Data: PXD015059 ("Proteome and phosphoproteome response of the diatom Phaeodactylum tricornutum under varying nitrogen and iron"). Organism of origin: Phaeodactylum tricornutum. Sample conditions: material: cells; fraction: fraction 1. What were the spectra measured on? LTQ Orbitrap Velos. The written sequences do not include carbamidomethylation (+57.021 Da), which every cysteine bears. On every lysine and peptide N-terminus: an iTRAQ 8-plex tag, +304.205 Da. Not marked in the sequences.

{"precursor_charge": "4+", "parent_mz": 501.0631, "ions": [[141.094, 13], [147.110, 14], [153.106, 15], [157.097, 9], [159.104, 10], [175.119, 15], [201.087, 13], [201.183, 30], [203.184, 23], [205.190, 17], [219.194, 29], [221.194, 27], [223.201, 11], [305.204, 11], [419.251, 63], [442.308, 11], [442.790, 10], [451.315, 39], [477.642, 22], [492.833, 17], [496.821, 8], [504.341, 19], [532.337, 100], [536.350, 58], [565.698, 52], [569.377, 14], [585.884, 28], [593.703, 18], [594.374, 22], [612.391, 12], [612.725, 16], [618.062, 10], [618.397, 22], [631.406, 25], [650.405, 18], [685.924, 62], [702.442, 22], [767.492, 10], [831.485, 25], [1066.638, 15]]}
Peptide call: NLVAEVSTKK [0.99]
Modified residues: only the fixed ones
Formula: C68[13C]21H157N22[15N]3O25
Theoretical neutral mass: 2000.2398 Da
Precursor mass error: -8.2 ppm
Intensity explained: 52%
Backbone bonds with an ion: 9 of 9
Neutral mass: 2000.223 Da
Peaks accounted for:
AE internal: 201.087
b1: 419.251
y2++: 442.308
y1: 451.315
y3++: 492.833
a2: 504.341
b2: 532.337
y4++: 536.350
y5++: 585.884
b3: 631.406
y6++: 650.405
y7++: 685.924
b4: 702.442
b5: 831.485